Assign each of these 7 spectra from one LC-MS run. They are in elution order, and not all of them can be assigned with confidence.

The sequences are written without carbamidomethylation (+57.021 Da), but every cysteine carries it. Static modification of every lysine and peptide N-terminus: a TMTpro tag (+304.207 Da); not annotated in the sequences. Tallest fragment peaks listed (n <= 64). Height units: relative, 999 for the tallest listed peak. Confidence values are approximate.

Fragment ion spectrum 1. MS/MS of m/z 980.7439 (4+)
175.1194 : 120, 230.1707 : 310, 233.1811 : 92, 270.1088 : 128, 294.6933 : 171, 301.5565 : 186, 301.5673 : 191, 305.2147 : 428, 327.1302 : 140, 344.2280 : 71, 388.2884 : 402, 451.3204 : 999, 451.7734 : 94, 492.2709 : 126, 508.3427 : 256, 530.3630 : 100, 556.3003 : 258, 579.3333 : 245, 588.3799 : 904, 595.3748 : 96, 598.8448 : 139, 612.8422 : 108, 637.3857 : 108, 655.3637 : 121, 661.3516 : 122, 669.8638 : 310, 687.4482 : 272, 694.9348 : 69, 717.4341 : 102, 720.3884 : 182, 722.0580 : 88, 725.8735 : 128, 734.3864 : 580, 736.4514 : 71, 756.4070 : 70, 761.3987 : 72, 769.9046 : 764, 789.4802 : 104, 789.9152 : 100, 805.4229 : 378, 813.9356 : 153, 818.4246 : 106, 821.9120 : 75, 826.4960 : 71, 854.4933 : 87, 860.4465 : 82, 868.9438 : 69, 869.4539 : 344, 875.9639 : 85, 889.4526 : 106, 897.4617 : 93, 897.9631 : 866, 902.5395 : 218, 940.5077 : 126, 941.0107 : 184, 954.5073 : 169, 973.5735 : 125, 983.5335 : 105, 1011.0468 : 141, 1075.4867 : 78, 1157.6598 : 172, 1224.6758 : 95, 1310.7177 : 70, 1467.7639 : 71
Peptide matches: {"RQQHEQLNEAAQGILTGPGDM(ox)S(ph)PSASQVHK as its M+1 isotope": 0.95}
Organism: Mus musculus; Residues whose order the peaks leave open: R1-Q3, T16-S22, P23-S24, S26-Q27
Ion assignments:
175.1194 : 120 "unassigned", 230.1707 : 310 "unassigned", 233.1811 : 92 "unassigned", 270.1088 : 128 "internal PGD", 294.6933 : 171 "y2++", 301.5565 : 186 "unassigned", 301.5673 : 191 "unassigned", 305.2147 : 428 "whole tag", 327.1302 : 140 "internal GPGD", 344.2280 : 71 "y3++", 388.2884 : 402 "unassigned", 451.3204 : 999 "y1", 451.7734 : 94 "y5++", 492.2709 : 126 "b5++", 508.3427 : 256 "unassigned", 530.3630 : 100 "unassigned", 556.3003 : 258 "b6++", 579.3333 : 245 "y8++", 588.3799 : 904 "y2", 595.3748 : 96 "unassigned", 598.8448 : 139 "unassigned", 612.8422 : 108 "b7++", 637.3857 : 108 "unassigned", 655.3637 : 121 "unassigned", 661.3516 : 122 "b8-NH3++", 669.8638 : 310 "b8++", 687.4482 : 272 "y3", 694.9348 : 69 "unassigned", 717.4341 : 102 "b3", 720.3884 : 182 "unassigned", 722.0580 : 88 "unassigned", 725.8735 : 128 "b9-NH3++", 734.3864 : 580 "b9++", 736.4514 : 71 "unassigned", 756.4070 : 70 "unassigned", 761.3987 : 72 "unassigned", 769.9046 : 764 "b10++", 789.4802 : 104 "unassigned", 789.9152 : 100 "unassigned", 805.4229 : 378 "b11++", 813.9356 : 153 "unassigned", 818.4246 : 106 "unassigned", 821.9120 : 75 "y13-H3PO4++", 826.4960 : 71 "a4", 854.4933 : 87 "b4", 860.4465 : 82 "b12-H2O++", 868.9438 : 69 "unassigned", 869.4539 : 344 "b12++", 875.9639 : 85 "unassigned", 889.4526 : 106 "b13-NH3++", 897.4617 : 93 "unassigned", 897.9631 : 866 "b13++", 902.5395 : 218 "y5", 940.5077 : 126 "unassigned", 941.0107 : 184 "unassigned", 954.5073 : 169 "b14++", 973.5735 : 125 "y6", 983.5335 : 105 "b5", 1011.0468 : 141 "b15++", 1075.4867 : 78 "unassigned", 1157.6598 : 172 "y8", 1224.6758 : 95 "b7", 1310.7177 : 70 "unassigned", 1467.7639 : 71 "b9"

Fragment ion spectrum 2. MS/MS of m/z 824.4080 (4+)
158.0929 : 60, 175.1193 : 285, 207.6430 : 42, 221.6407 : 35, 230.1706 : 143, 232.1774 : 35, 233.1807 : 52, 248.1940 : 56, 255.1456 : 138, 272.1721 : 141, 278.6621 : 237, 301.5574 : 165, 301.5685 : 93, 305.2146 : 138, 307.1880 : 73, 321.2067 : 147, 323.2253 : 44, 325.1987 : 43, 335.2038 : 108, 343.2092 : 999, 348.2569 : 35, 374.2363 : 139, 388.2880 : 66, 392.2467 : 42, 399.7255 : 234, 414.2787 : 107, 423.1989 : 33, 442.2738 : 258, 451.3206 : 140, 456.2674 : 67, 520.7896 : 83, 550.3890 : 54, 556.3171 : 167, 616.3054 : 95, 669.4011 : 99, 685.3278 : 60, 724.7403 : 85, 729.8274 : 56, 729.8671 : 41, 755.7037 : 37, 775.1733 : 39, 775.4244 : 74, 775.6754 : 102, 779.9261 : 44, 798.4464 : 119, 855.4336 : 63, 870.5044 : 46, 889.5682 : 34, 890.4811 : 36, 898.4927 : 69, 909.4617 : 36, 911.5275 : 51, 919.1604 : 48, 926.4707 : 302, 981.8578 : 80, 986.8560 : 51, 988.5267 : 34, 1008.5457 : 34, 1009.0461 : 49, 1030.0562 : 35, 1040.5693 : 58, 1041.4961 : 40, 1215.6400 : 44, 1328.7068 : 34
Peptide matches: {"HNIEIEYVPRKS(ph)DAGIS(ph)SADAPR as its M+1 isotope": 0.45, "HNIEIEY(ph)VPRKSDAGIS(ph)SADAPR as its M+1 isotope": 0.45}
Localization is not certain.
Organism: Mus musculus
Ion assignments (best match):
158.0929 : 60 "y1-NH3", 175.1193 : 285 "y1", 207.6430 : 42 "unassigned", 221.6407 : 35 "b1++", 230.1706 : 143 "unassigned", 232.1774 : 35 "unassigned", 233.1807 : 52 "unassigned", 248.1940 : 56 "unassigned", 255.1456 : 138 "y2-NH3", 272.1721 : 141 "y2", 278.6621 : 237 "b2++", 301.5574 : 165 "unassigned", 301.5685 : 93 "unassigned", 305.2146 : 138 "whole tag", 307.1880 : 73 "unassigned", 321.2067 : 147 "unassigned", 323.2253 : 44 "unassigned", 325.1987 : 43 "y3-H2O", 335.2038 : 108 "b3++", 343.2092 : 999 "y3", 348.2569 : 35 "unassigned", 374.2363 : 139 "unassigned", 388.2880 : 66 "unassigned", 392.2467 : 42 "unassigned", 399.7255 : 234 "b4++", 414.2787 : 107 "a1", 423.1989 : 33 "unassigned", 442.2738 : 258 "b1", 451.3206 : 140 "unassigned", 456.2674 : 67 "b5++", 520.7896 : 83 "b6++", 550.3890 : 54 "unassigned", 556.3171 : 167 "b2", 616.3054 : 95 "y6", 669.4011 : 99 "b3", 685.3278 : 60 "y7-H3PO4", 724.7403 : 85 "unassigned", 729.8274 : 56 "unassigned", 729.8671 : 41 "unassigned", 755.7037 : 37 "unassigned", 775.1733 : 39 "unassigned", 775.4244 : 74 "unassigned", 775.6754 : 102 "unassigned", 779.9261 : 44 "unassigned", 798.4464 : 119 "b4", 855.4336 : 63 "y9-H3PO4", 870.5044 : 46 "unassigned", 889.5682 : 34 "unassigned", 890.4811 : 36 "unassigned", 898.4927 : 69 "unassigned", 909.4617 : 36 "unassigned", 911.5275 : 51 "b5", 919.1604 : 48 "unassigned", 926.4707 : 302 "y10-H3PO4", 981.8578 : 80 "unassigned", 986.8560 : 51 "unassigned", 988.5267 : 34 "unassigned", 1008.5457 : 34 "unassigned", 1009.0461 : 49 "unassigned", 1030.0562 : 35 "unassigned", 1040.5693 : 58 "b6", 1041.4961 : 40 "y11-H3PO4", 1215.6400 : 44 "unassigned", 1328.7068 : 34 "unassigned"

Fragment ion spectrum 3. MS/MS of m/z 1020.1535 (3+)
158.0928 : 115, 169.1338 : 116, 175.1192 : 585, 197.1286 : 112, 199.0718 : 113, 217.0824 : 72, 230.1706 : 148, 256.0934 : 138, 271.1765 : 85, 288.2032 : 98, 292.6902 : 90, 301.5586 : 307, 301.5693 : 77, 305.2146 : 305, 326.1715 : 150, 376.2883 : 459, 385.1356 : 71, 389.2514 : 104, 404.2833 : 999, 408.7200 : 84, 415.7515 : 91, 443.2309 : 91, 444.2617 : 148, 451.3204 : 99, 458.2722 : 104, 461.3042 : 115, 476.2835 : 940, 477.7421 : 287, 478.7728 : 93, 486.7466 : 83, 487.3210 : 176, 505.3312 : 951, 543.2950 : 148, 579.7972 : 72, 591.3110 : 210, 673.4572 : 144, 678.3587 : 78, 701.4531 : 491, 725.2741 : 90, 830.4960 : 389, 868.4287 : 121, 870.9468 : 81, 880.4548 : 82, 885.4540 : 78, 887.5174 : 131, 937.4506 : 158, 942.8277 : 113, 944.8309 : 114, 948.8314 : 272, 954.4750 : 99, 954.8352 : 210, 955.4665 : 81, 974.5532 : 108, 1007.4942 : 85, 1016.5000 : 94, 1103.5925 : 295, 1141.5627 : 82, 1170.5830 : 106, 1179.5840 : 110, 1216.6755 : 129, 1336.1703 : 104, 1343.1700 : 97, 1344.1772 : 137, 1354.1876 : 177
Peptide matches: {"VTPVEGSEIGSETLSVSS(ph)S(ph)RDSTLR as its M+1 isotope": 0.20, "VTPVEGSEIGSETLSVS(ph)SS(ph)RDSTLR as its M+1 isotope": 0.10, "VTPVEGSEIGSETLS(ph)VSSS(ph)RDSTLR as its M+1 isotope": 0.10, "VTPVEGSEIGS(ph)ETLSVSSS(ph)RDSTLR as its M+1 isotope": 0.10}
Localization is not certain.
Ion assignments (best match):
158.0928 : 115 "y1-NH3", 169.1338 : 116 "internal PV-CO", 175.1192 : 585 "y1", 197.1286 : 112 "internal PV", 199.0718 : 113 "internal SE-H2O", 217.0824 : 72 "internal SE", 230.1706 : 148 "unassigned", 256.0934 : 138 "unassigned", 271.1765 : 85 "y2-NH3", 288.2032 : 98 "y2", 292.6902 : 90 "unassigned", 301.5586 : 307 "unassigned", 301.5693 : 77 "unassigned", 305.2146 : 305 "whole tag", 326.1715 : 150 "internal PVE", 376.2883 : 459 "a1", 385.1356 : 71 "unassigned", 389.2514 : 104 "y3", 404.2833 : 999 "b1", 408.7200 : 84 "y7-H3PO4++", 415.7515 : 91 "unassigned", 443.2309 : 91 "unassigned", 444.2617 : 148 "unassigned", 451.3204 : 99 "unassigned", 458.2722 : 104 "y4-H2O", 461.3042 : 115 "unassigned", 476.2835 : 940 "y4", 477.7421 : 287 "unassigned", 478.7728 : 93 "unassigned", 486.7466 : 83 "unassigned", 487.3210 : 176 "b2-H2O", 505.3312 : 951 "b2", 543.2950 : 148 "unassigned", 579.7972 : 72 "unassigned", 591.3110 : 210 "y5", 673.4572 : 144 "a4", 678.3587 : 78 "unassigned", 701.4531 : 491 "b4", 725.2741 : 90 "unassigned", 830.4960 : 389 "b5", 868.4287 : 121 "unassigned", 870.9468 : 81 "unassigned", 880.4548 : 82 "unassigned", 885.4540 : 78 "unassigned", 887.5174 : 131 "b6", 937.4506 : 158 "unassigned", 942.8277 : 113 "unassigned", 944.8309 : 114 "unassigned", 948.8314 : 272 "unassigned", 954.4750 : 99 "unassigned", 954.8352 : 210 "unassigned", 955.4665 : 81 "unassigned", 974.5532 : 108 "b7", 1007.4942 : 85 "unassigned", 1016.5000 : 94 "unassigned", 1103.5925 : 295 "b8", 1141.5627 : 82 "unassigned", 1170.5830 : 106 "unassigned", 1179.5840 : 110 "unassigned", 1216.6755 : 129 "b9", 1336.1703 : 104 "unassigned", 1343.1700 : 97 "unassigned", 1344.1772 : 137 "unassigned", 1354.1876 : 177 "unassigned"

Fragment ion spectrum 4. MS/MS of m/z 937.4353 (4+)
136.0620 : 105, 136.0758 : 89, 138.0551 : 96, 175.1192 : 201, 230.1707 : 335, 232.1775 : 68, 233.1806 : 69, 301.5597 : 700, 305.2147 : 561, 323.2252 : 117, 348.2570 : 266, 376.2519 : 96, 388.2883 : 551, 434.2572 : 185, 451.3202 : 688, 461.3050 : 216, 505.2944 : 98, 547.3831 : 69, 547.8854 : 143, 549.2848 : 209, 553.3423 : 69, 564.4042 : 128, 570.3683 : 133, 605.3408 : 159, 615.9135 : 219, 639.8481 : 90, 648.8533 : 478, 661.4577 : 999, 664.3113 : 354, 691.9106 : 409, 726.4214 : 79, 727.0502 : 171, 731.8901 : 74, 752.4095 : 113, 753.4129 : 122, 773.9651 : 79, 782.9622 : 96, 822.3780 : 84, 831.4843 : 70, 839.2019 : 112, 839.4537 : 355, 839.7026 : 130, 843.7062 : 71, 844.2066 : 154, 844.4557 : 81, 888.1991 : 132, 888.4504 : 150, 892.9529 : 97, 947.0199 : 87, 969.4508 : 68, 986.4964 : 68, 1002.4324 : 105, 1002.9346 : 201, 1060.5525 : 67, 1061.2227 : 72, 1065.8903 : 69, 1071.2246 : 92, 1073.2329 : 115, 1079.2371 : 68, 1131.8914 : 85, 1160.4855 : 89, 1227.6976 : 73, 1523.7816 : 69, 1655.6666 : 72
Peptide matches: {"EDDGTFGEYRS(ph)FES(ph)DAEDHKPLK as its M+2 isotope": 0.45, "EDDGTFGEY(ph)RSFES(ph)DAEDHKPLK as its M+2 isotope": 0.20, "EDDGTFGEY(ph)RS(ph)FESDAEDHKPLK as its M+2 isotope": 0.20}
Localization is not certain.
Organism: Mus musculus
Ion assignments (best match):
136.0620 : 105 "unassigned", 136.0758 : 89 "immonium Y", 138.0551 : 96 "unassigned", 175.1192 : 201 "unassigned", 230.1707 : 335 "unassigned", 232.1775 : 68 "unassigned", 233.1806 : 69 "unassigned", 301.5597 : 700 "unassigned", 305.2147 : 561 "whole tag", 323.2252 : 117 "unassigned", 348.2570 : 266 "unassigned", 376.2519 : 96 "unassigned", 388.2883 : 551 "unassigned", 434.2572 : 185 "b1", 451.3202 : 688 "y1", 461.3050 : 216 "unassigned", 505.2944 : 98 "unassigned", 547.3831 : 69 "y4++", 547.8854 : 143 "y4++ 13C", 549.2848 : 209 "b2", 553.3423 : 69 "unassigned", 564.4042 : 128 "y2", 570.3683 : 133 "unassigned", 605.3408 : 159 "unassigned", 615.9135 : 219 "y5++", 639.8481 : 90 "unassigned", 648.8533 : 478 "unassigned", 661.4577 : 999 "y3", 664.3113 : 354 "b3", 691.9106 : 409 "unassigned", 726.4214 : 79 "unassigned", 727.0502 : 171 "unassigned", 731.8901 : 74 "unassigned", 752.4095 : 113 "unassigned", 753.4129 : 122 "unassigned", 773.9651 : 79 "unassigned", 782.9622 : 96 "unassigned", 822.3780 : 84 "b5", 831.4843 : 70 "unassigned", 839.2019 : 112 "unassigned", 839.4537 : 355 "unassigned", 839.7026 : 130 "unassigned", 843.7062 : 71 "unassigned", 844.2066 : 154 "unassigned", 844.4557 : 81 "unassigned", 888.1991 : 132 "unassigned", 888.4504 : 150 "unassigned", 892.9529 : 97 "unassigned", 947.0199 : 87 "unassigned", 969.4508 : 68 "b6", 986.4964 : 68 "unassigned", 1002.4324 : 105 "unassigned", 1002.9346 : 201 "unassigned", 1060.5525 : 67 "unassigned", 1061.2227 : 72 "unassigned", 1065.8903 : 69 "unassigned", 1071.2246 : 92 "unassigned", 1073.2329 : 115 "unassigned", 1079.2371 : 68 "unassigned", 1131.8914 : 85 "unassigned", 1160.4855 : 89 "unassigned", 1227.6976 : 73 "unassigned", 1523.7816 : 69 "unassigned", 1655.6666 : 72 "unassigned"

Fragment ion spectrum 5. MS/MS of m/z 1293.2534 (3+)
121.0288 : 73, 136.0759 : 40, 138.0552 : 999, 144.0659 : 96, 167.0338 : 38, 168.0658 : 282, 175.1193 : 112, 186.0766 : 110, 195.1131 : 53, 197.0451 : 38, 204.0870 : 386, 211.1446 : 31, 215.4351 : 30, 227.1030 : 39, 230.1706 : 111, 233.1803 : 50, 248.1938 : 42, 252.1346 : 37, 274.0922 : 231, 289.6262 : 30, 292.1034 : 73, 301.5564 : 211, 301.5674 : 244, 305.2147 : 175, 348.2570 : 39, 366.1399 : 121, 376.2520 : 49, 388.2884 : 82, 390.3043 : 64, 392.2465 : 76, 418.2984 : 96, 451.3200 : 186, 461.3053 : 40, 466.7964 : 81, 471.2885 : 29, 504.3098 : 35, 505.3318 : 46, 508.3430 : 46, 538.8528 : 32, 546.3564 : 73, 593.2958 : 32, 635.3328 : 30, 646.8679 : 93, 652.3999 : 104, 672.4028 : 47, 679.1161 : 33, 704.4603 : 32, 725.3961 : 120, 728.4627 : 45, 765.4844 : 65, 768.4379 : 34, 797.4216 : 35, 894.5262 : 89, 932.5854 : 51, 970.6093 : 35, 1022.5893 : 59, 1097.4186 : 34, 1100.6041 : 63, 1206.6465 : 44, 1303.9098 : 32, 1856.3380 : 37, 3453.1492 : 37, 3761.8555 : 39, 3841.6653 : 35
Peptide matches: {"SLFLEQS(ph)SAGQYTNSDEEDGYAS(ph)PEVKR as its M+2 isotope": 0.20, "SLFLEQSS(ph)AGQYTNSDEEDGYAS(ph)PEVKR as its M+2 isotope": 0.20, "SLFLEQSSAGQY(ph)TNSDEEDGYAS(ph)PEVKR as its M+2 isotope": 0.15, "SLFLEQSSAGQYTNS(ph)DEEDGYAS(ph)PEVKR as its M+2 isotope": 0.10}
Localization is not certain.
Ion assignments (best match):
121.0288 : 73 "unassigned", 136.0759 : 40 "immonium Y", 138.0552 : 999 "unassigned", 144.0659 : 96 "unassigned", 167.0338 : 38 "unassigned", 168.0658 : 282 "unassigned", 175.1193 : 112 "y1", 186.0766 : 110 "unassigned", 195.1131 : 53 "unassigned", 197.0451 : 38 "unassigned", 204.0870 : 386 "unassigned", 211.1446 : 31 "unassigned", 215.4351 : 30 "unassigned", 227.1030 : 39 "unassigned", 230.1706 : 111 "unassigned", 233.1803 : 50 "unassigned", 248.1938 : 42 "unassigned", 252.1346 : 37 "unassigned", 274.0922 : 231 "unassigned", 289.6262 : 30 "unassigned", 292.1034 : 73 "unassigned", 301.5564 : 211 "unassigned", 301.5674 : 244 "unassigned", 305.2147 : 175 "whole tag", 348.2570 : 39 "unassigned", 366.1399 : 121 "unassigned", 376.2520 : 49 "unassigned", 388.2884 : 82 "unassigned", 390.3043 : 64 "unassigned", 392.2465 : 76 "b1", 418.2984 : 96 "unassigned", 451.3200 : 186 "unassigned", 461.3053 : 40 "unassigned", 466.7964 : 81 "y5++", 471.2885 : 29 "unassigned", 504.3098 : 35 "unassigned", 505.3318 : 46 "b2", 508.3430 : 46 "unassigned", 538.8528 : 32 "unassigned", 546.3564 : 73 "unassigned", 593.2958 : 32 "unassigned", 635.3328 : 30 "unassigned", 646.8679 : 93 "y9-H3PO4++", 652.3999 : 104 "b3", 672.4028 : 47 "unassigned", 679.1161 : 33 "unassigned", 704.4603 : 32 "unassigned", 725.3961 : 120 "unassigned", 728.4627 : 45 "unassigned", 765.4844 : 65 "b4", 768.4379 : 34 "unassigned", 797.4216 : 35 "unassigned", 894.5262 : 89 "b5", 932.5854 : 51 "y5", 970.6093 : 35 "unassigned", 1022.5893 : 59 "b6", 1097.4186 : 34 "unassigned", 1100.6041 : 63 "unassigned", 1206.6465 : 44 "unassigned", 1303.9098 : 32 "unassigned", 1856.3380 : 37 "unassigned", 3453.1492 : 37 "unassigned", 3761.8555 : 39 "unassigned", 3841.6653 : 35 "unassigned"

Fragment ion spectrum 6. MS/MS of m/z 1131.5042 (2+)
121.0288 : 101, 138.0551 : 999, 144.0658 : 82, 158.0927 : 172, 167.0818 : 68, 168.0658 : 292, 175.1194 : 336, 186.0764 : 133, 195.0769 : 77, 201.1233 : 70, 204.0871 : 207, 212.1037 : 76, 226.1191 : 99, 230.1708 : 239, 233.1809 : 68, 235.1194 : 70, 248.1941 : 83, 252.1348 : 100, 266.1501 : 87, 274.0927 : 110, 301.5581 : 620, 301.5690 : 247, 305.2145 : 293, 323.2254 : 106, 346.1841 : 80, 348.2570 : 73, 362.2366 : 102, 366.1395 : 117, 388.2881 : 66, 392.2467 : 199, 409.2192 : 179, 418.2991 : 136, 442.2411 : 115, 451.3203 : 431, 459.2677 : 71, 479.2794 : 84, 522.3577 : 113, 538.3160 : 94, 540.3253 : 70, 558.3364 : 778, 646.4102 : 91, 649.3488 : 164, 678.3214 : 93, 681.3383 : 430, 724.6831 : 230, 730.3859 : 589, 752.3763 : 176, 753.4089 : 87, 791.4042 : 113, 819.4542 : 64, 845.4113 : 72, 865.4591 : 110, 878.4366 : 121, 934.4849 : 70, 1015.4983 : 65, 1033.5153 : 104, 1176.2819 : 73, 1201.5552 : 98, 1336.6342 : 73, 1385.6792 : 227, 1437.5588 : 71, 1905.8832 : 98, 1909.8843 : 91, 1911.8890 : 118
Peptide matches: {"SSSDALS(ph)AS(ph)FN(deam)GDVLGNR": 0.80, "SSSDALS(ph)AS(ph)FNGDVLGNR as its M+1 isotope": 0.10}
The 1 Da shift has two readings: isotope or deamidation.
Organism: Mus musculus
Ion assignments (best match):
121.0288 : 101 "unassigned", 138.0551 : 999 "unassigned", 144.0658 : 82 "unassigned", 158.0927 : 172 "y1-NH3", 167.0818 : 68 "unassigned", 168.0658 : 292 "unassigned", 175.1194 : 336 "y1", 186.0764 : 133 "unassigned", 195.0769 : 77 "unassigned", 201.1233 : 70 "unassigned", 204.0871 : 207 "unassigned", 212.1037 : 76 "unassigned", 226.1191 : 99 "unassigned", 230.1708 : 239 "unassigned", 233.1809 : 68 "unassigned", 235.1194 : 70 "unassigned", 248.1941 : 83 "unassigned", 252.1348 : 100 "unassigned", 266.1501 : 87 "unassigned", 274.0927 : 110 "unassigned", 301.5581 : 620 "unassigned", 301.5690 : 247 "unassigned", 305.2145 : 293 "whole tag", 323.2254 : 106 "unassigned", 346.1841 : 80 "y3", 348.2570 : 73 "unassigned", 362.2366 : 102 "unassigned", 366.1395 : 117 "unassigned", 388.2881 : 66 "unassigned", 392.2467 : 199 "b1", 409.2192 : 179 "unassigned", 418.2991 : 136 "unassigned", 442.2411 : 115 "y4-NH3", 451.3203 : 431 "unassigned", 459.2677 : 71 "y4", 479.2794 : 84 "b2", 522.3577 : 113 "unassigned", 538.3160 : 94 "a3", 540.3253 : 70 "unassigned", 558.3364 : 778 "y5", 646.4102 : 91 "unassigned", 649.3488 : 164 "unassigned", 678.3214 : 93 "unassigned", 681.3383 : 430 "b4", 724.6831 : 230 "unassigned", 730.3859 : 589 "y7", 752.3763 : 176 "b5", 753.4089 : 87 "unassigned", 791.4042 : 113 "unassigned", 819.4542 : 64 "unassigned", 845.4113 : 72 "y8", 865.4591 : 110 "b6", 878.4366 : 121 "unassigned", 934.4849 : 70 "b7-H3PO4", 1015.4983 : 65 "unassigned", 1033.5153 : 104 "unassigned", 1176.2819 : 73 "unassigned", 1201.5552 : 98 "unassigned", 1336.6342 : 73 "unassigned", 1385.6792 : 227 "unassigned", 1437.5588 : 71 "unassigned", 1905.8832 : 98 "unassigned", 1909.8843 : 91 "unassigned", 1911.8890 : 118 "unassigned"

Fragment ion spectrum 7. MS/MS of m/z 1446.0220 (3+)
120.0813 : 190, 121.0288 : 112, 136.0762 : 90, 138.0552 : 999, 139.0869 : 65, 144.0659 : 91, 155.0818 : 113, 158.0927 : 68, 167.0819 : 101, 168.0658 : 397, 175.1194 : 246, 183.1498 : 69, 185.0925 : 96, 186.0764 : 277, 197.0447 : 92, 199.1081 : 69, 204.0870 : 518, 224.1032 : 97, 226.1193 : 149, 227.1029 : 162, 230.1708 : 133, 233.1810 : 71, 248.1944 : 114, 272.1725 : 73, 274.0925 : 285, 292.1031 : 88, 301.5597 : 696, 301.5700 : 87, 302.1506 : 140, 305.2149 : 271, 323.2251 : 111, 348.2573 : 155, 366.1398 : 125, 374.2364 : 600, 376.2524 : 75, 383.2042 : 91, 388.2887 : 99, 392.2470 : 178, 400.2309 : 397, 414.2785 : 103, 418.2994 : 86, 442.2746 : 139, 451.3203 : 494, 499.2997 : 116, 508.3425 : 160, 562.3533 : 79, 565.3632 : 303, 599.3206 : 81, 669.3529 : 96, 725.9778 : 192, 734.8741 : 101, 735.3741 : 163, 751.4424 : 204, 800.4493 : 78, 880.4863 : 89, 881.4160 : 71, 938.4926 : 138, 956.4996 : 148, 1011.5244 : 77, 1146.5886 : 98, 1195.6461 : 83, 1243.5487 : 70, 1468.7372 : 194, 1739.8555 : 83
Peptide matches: {"HSSS(ph)GGQAFPSPGFLVIS(ph)PSAFTAAPPEGTSSSNIVPQR as its M+2 isotope": 0.10, "HS(ph)SSGGQAFPSPGFLVIS(ph)PSAFTAAPPEGTSSSNIVPQR as its M+2 isotope": 0.05, "HSS(ph)SGGQAFPSPGFLVIS(ph)PSAFTAAPPEGTSSSNIVPQR as its M+2 isotope": 0.05, "HSSS(ph)GGQAFPS(ph)PGFLVISPSAFTAAPPEGTSSSNIVPQR as its M+2 isotope": 0.05}
Localization is not certain.
Ion assignments (best match):
120.0813 : 190 "immonium F", 121.0288 : 112 "unassigned", 136.0762 : 90 "unassigned", 138.0552 : 999 "unassigned", 139.0869 : 65 "unassigned", 144.0659 : 91 "unassigned", 155.0818 : 113 "unassigned", 158.0927 : 68 "y1-NH3", 167.0819 : 101 "unassigned", 168.0658 : 397 "unassigned", 175.1194 : 246 "y1", 183.1498 : 69 "unassigned", 185.0925 : 96 "unassigned", 186.0764 : 277 "unassigned", 197.0447 : 92 "unassigned", 199.1081 : 69 "unassigned", 204.0870 : 518 "unassigned", 224.1032 : 97 "unassigned", 226.1193 : 149 "unassigned", 227.1029 : 162 "unassigned", 230.1708 : 133 "unassigned", 233.1810 : 71 "unassigned", 248.1944 : 114 "unassigned", 272.1725 : 73 "unassigned", 274.0925 : 285 "unassigned", 292.1031 : 88 "unassigned", 301.5597 : 696 "unassigned", 301.5700 : 87 "unassigned", 302.1506 : 140 "unassigned", 305.2149 : 271 "whole tag", 323.2251 : 111 "unassigned", 348.2573 : 155 "unassigned", 366.1398 : 125 "unassigned", 374.2364 : 600 "unassigned", 376.2524 : 75 "unassigned", 383.2042 : 91 "y3-NH3", 388.2887 : 99 "unassigned", 392.2470 : 178 "unassigned", 400.2309 : 397 "y3", 414.2785 : 103 "a1", 418.2994 : 86 "unassigned", 442.2746 : 139 "b1", 451.3203 : 494 "unassigned", 499.2997 : 116 "y4", 508.3425 : 160 "unassigned", 562.3533 : 79 "unassigned", 565.3632 : 303 "unassigned", 599.3206 : 81 "unassigned", 669.3529 : 96 "unassigned", 725.9778 : 192 "unassigned", 734.8741 : 101 "y14++", 735.3741 : 163 "y14++ 13C", 751.4424 : 204 "unassigned", 800.4493 : 78 "unassigned", 880.4863 : 89 "unassigned", 881.4160 : 71 "unassigned", 938.4926 : 138 "unassigned", 956.4996 : 148 "unassigned", 1011.5244 : 77 "unassigned", 1146.5886 : 98 "unassigned", 1195.6461 : 83 "unassigned", 1243.5487 : 70 "b9", 1468.7372 : 194 "y14", 1739.8555 : 83 "unassigned"

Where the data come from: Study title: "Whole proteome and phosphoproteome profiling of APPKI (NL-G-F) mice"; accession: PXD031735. Sample organism: Mus musculus. Digestion protease: trypsin. Precursors were fragmented using HCD; instrument: Q Exactive HF.